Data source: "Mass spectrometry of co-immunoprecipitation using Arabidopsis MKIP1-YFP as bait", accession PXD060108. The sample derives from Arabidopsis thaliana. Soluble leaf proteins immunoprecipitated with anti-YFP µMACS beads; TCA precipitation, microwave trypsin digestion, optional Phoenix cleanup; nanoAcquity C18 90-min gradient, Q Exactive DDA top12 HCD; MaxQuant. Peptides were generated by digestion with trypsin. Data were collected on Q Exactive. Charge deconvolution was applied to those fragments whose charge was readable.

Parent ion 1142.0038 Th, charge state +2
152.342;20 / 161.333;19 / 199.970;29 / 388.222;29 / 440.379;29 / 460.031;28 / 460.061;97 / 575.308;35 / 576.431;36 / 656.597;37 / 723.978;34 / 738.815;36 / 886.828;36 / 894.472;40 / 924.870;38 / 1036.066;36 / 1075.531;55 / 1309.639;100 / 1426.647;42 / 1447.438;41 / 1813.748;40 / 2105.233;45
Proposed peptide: GDGAENDDSLSFGSGEAVSALER (toss-up, 60%)
Neutral mass: 2281.993 Da
Explained peaks: 575.308 (y5), 1075.531 (y11), 1309.639 (y13)